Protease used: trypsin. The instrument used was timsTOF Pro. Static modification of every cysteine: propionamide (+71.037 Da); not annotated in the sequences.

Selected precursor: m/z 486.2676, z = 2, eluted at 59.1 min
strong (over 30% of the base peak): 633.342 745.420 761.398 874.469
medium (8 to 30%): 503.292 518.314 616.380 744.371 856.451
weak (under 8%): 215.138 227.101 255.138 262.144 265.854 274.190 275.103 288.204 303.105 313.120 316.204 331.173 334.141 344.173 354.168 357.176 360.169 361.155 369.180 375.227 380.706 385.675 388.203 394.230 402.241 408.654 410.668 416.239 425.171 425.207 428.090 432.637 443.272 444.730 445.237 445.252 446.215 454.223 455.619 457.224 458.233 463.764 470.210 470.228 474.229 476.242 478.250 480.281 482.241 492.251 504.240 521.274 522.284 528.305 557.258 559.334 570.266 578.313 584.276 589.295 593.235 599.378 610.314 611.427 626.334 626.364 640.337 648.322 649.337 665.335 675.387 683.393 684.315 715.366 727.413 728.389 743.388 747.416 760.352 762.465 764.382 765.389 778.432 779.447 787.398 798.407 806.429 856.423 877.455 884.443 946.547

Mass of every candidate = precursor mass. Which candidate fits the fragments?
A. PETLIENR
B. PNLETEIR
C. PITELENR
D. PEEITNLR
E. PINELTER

D

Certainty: 0.99
Identified fragments: 227.10 b2+, 288.20 y2+, 402.24 y3+, 503.29 y4+, 570.27 b5+, 616.38 y5+, 684.32 b6+, 727.41 y6-H2O+, 728.39 y6-NH3+, 745.42 y6+, 856.45 y7-H2O+, 874.47 y7+